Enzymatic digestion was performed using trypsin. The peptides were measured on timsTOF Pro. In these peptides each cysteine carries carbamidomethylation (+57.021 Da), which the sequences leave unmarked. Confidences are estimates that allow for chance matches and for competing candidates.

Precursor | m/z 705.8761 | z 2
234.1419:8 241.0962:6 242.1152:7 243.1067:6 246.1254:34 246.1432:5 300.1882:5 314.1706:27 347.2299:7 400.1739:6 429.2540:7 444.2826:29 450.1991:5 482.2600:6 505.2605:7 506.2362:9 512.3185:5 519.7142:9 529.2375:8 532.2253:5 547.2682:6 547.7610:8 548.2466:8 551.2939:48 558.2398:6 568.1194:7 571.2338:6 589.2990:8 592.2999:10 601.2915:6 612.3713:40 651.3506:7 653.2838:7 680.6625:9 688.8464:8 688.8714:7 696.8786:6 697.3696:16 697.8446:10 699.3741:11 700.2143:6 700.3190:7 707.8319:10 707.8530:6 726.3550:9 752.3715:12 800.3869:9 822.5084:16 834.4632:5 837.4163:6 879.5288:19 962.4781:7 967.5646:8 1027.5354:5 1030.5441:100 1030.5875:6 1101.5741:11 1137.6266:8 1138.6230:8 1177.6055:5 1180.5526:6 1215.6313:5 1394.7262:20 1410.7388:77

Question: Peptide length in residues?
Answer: 14 amino acid residues.

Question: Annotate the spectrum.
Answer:
1410.7388	precursor
612.3713	y6
246.1254	a2
444.2826	y4
879.5288	y9
822.5084	y8
1138.6230	y12 isotope
234.1419	y2
1137.6266	y12
242.1152	internal SGP
347.2299	y3
571.2338	b6-H2O
1177.6055	b12

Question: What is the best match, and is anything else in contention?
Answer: CIGNSGPLPAPISK (0.99)

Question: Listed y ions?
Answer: y2, y3, y4, y6, y8, y9 and y12.

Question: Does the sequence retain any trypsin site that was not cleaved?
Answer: No missed sites.

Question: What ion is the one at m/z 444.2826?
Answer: m/z 444.2826 is due to y4, that is, the last 4 residues (PISK), charge 1+.